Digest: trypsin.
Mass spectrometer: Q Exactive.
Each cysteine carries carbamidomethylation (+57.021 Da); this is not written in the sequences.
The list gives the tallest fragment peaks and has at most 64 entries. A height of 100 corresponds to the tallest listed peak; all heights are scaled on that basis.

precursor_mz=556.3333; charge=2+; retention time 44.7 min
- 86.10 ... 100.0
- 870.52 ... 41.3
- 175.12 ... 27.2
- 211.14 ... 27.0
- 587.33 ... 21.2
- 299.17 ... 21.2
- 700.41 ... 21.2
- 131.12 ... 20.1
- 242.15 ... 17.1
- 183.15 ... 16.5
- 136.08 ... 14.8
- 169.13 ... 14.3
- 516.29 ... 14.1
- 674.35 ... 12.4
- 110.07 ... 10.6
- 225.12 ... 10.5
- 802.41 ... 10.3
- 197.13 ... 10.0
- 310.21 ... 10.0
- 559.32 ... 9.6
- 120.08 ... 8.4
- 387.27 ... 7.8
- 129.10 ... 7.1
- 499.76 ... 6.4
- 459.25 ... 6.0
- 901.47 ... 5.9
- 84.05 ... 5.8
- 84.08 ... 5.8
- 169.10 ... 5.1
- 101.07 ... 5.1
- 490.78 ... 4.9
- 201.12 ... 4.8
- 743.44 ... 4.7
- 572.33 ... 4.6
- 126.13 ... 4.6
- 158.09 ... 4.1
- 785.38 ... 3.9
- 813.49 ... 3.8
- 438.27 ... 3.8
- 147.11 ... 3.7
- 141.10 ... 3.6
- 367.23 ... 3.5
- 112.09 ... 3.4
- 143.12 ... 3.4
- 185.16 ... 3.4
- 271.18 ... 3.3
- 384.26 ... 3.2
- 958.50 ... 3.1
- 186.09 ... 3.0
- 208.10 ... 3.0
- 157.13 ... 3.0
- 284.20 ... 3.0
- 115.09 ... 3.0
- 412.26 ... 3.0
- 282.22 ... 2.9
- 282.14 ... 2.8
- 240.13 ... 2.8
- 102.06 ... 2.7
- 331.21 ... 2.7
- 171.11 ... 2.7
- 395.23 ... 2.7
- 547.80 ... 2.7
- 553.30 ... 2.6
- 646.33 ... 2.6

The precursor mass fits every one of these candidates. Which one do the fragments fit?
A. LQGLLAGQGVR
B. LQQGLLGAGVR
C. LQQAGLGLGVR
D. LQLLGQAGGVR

Option A: LQGLLAGQGVR.

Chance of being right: 99%
What each peak is: 175.12 = y1, 331.21 = y3, 516.29 = y5, 587.33 = y6, 700.41 = y7, 813.49 = y8, 870.52 = y9, 242.15 = b2, 299.17 = b3, 412.26 = b4, 158.09 = y1-NH3, 225.12 = b2-NH3, 282.14 = b3-NH3, 395.23 = b4-NH3, 271.18 = a3, 384.26 = a4, 143.12 = int(GL-CO), 171.11 = int(GL), 186.09 = int(QG), 284.20 = int(GLL), 84.05 = immonium Q-NH3, 86.10 = immonium L/I, 101.07 = immonium Q, 112.09 = immonium R-NH3